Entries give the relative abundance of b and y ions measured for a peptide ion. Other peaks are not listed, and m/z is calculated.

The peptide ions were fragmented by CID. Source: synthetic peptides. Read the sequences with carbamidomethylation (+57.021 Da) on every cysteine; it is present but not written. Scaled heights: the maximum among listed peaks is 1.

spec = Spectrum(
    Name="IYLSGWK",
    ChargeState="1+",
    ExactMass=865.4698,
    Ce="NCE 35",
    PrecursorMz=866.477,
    mz=[277.155, 333.192, 390.214, 390.239, 477.246, 477.271, 534.292, 590.330, 720.372, 753.393],
    intensity=[0.12, 0.23, 0.60, 0.60, 1.00, 1.00, 0.16, 0.98, 0.70, 0.36],
    label=["b2", "y2", "y3", "b3", "y4", "b4", "b5", "y5", "b6", "y6"]
)

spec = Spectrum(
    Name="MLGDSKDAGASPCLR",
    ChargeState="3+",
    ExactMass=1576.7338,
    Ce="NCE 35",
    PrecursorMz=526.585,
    mz=[175.119, 224.620, 245.132, 273.147, 288.203, 302.153, 316.657, 316.663, 352.181, 374.171, 380.692, 409.689, 416.211, 417.180, 438.200, 448.234, 473.719, 473.724, 517.235, 545.286, 565.761, 581.288, 632.307, 632.318, 638.801, 667.312, 702.318, 703.356, 723.854, 747.334, 760.377, 818.371, 831.414, 875.393, 946.430, 946.441, 1033.462, 1074.536],
    intensity=[0.04, 0.01, 0.11, 0.08, 0.06, 0.02, 0.06, 0.06, 0.02, 0.02, 0.03, 0.03, 0.05, 0.05, 0.03, 0.06, 0.15, 0.15, 0.76, 0.20, 0.02, 0.07, 0.11, 0.11, 0.05, 1.00, 0.06, 0.07, 0.26, 0.02, 0.02, 0.02, 0.02, 0.02, 0.03, 0.03, 0.02, 0.01],
    label=["y1", "y3²⁺", "b2", "y4²⁺", "y2", "b3", "b6²⁺", "y5²⁺", "y6²⁺", "b7²⁺", "y7²⁺", "b8²⁺", "y8²⁺", "b4", "b9²⁺", "y3", "b10²⁺", "y9²⁺", "b11²⁺", "y4", "b12²⁺", "y11²⁺", "b6", "y5", "y12²⁺", "y13²⁺", "b14²⁺", "y6", "y14²⁺", "b7", "y7", "b8", "y8", "b9", "b10", "y9", "b11", "y10"]
)

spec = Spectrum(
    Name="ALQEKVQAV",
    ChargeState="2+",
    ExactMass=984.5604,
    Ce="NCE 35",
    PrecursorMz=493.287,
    mz=[185.128, 189.123, 313.187, 317.182, 399.229, 401.227, 416.250, 434.748, 442.230, 457.769, 544.345, 570.325, 669.393, 673.388, 797.452, 801.446, 868.489],
    intensity=[0.11, 0.15, 0.11, 0.07, 0.08, 1.00, 0.06, 0.84, 0.12, 0.06, 0.10, 0.08, 0.14, 0.34, 0.40, 0.27, 0.13],
    label=["b2", "y2", "b3", "y3", "b7²⁺", "y7²⁺", "y4", "b8²⁺", "b4", "y8²⁺", "y5", "b5", "b6", "y6", "b7", "y7", "b8"]
)

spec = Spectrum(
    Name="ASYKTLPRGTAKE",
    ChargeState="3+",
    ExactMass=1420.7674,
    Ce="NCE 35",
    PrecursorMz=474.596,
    mz=[148.060, 159.076, 174.100, 276.145, 276.155, 322.140, 331.185, 347.193, 379.711, 381.213, 436.253, 448.240, 450.235, 459.264, 486.777, 487.775, 505.262, 538.298, 550.825, 551.282, 573.817, 632.356, 637.864, 661.363, 664.366, 675.872, 758.416, 761.419, 871.500, 917.520, 972.547, 974.542, 1075.589, 1100.642, 1146.627],
    intensity=[0.18, 0.02, 0.01, 0.04, 0.04, 0.01, 0.01, 0.01, 0.10, 0.01, 0.08, 0.09, 0.04, 0.05, 0.41, 0.26, 0.03, 0.04, 0.38, 0.42, 0.24, 0.25, 1.00, 0.01, 0.06, 0.08, 0.10, 0.01, 0.02, 0.01, 0.05, 0.01, 0.01, 0.01, 0.02],
    label=["y1", "b2", "y3²⁺", "b5²⁺", "y2", "b3", "y6²⁺", "y3", "y7²⁺", "b7²⁺", "y8²⁺", "y4", "b4", "b8²⁺", "y9²⁺", "b9²⁺", "y5", "b10²⁺", "y10²⁺", "b5", "b11²⁺", "y11²⁺", "b12²⁺", "y6", "b6", "y12²⁺", "y7", "b7", "y8", "b8", "y9", "b9", "b10", "y10", "b11"]
)

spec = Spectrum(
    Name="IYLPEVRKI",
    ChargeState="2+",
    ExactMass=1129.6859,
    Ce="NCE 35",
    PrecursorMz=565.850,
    mz=[260.197, 277.155, 371.235, 390.239, 416.298, 427.777, 436.255, 500.303, 509.308, 515.366, 616.334, 644.409, 715.403, 741.462, 854.546, 871.504, 999.599, 1017.609],
    intensity=[0.04, 0.49, 0.17, 0.13, 0.02, 0.46, 0.01, 0.04, 0.15, 0.06, 0.01, 0.03, 0.01, 1.00, 0.17, 0.01, 0.01, 0.01],
    label=["y2", "b2", "y6²⁺", "b3", "y3", "y7²⁺", "b7²⁺", "b8²⁺", "y8²⁺", "y4", "b5", "y5", "b6", "y6", "y7", "b7", "b8", "y8"]
)

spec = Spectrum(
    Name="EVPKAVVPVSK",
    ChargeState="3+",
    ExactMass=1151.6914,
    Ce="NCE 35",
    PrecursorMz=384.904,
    mz=[147.113, 167.110, 215.637, 229.118, 234.145, 265.171, 312.689, 314.705, 326.171, 333.213, 350.224, 362.224, 414.271, 430.266, 454.266, 460.284, 462.797, 503.800, 512.332, 529.334, 624.372, 628.403, 699.440, 723.440],
    intensity=[0.01, 0.01, 0.84, 0.01, 0.02, 0.08, 0.01, 0.01, 0.01, 0.03, 0.01, 0.02, 0.01, 1.00, 0.01, 0.01, 0.20, 0.01, 0.01, 0.22, 0.01, 0.01, 0.01, 0.01],
    label=["y1", "y3²⁺", "y4²⁺", "b2", "y2", "y5²⁺", "b6²⁺", "y6²⁺", "b3", "y3", "y7²⁺", "b7²⁺", "y8²⁺", "y4", "b4", "b9²⁺", "y9²⁺", "b10²⁺", "y10²⁺", "y5", "b6", "y6", "y7", "b7"]
)

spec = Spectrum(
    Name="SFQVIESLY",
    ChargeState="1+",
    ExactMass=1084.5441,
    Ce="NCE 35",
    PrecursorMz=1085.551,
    mz=[363.166, 382.197, 462.235, 511.240, 575.319, 624.324, 704.361, 723.392, 791.393, 851.451, 904.477, 998.519],
    intensity=[0.02, 0.01, 0.06, 0.01, 0.11, 0.03, 0.19, 0.02, 0.27, 0.05, 1.00, 0.01],
    label=["b3", "y3", "b4", "y4", "b5", "y5", "b6", "y6", "b7", "y7", "b8", "y8"]
)